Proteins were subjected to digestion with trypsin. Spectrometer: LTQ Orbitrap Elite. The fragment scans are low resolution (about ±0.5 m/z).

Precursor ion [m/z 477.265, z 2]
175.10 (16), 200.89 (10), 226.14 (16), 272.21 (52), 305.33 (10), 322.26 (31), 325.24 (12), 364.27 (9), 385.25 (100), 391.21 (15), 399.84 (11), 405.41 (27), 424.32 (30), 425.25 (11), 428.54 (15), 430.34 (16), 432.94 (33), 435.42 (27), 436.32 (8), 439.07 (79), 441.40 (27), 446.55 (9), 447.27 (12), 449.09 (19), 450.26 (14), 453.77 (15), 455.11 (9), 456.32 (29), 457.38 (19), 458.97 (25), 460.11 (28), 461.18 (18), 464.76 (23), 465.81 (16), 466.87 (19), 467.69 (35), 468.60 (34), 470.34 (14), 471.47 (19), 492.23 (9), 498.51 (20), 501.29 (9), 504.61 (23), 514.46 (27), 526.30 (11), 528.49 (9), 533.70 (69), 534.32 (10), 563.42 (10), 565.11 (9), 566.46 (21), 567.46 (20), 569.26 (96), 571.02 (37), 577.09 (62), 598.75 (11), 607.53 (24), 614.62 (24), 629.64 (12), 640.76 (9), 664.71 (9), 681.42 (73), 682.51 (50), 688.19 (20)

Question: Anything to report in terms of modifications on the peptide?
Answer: The answer is yes: cyclisation to pyroglutamate on the N-terminus.

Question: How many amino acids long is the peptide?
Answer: 8 residues long.

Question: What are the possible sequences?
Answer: (pyro)-QNVMLLPR, confident, 99%

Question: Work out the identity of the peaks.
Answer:
175.10 → y1+
226.14 → b2+
272.21 → y2+
325.24 → b3+
385.25 → y3+
498.51 → y4+
569.26 → b5+

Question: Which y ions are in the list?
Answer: y1, y2, y3 and y4.

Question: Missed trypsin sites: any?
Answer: It has none.

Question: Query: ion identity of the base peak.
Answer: Ion y3+ is the peak at m/z 385.25: the last 3 residues (LPR), charge 1+.

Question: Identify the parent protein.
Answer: Uncharacterized protein (Tb11.01.1930, Q383R2), residues 87 to 94.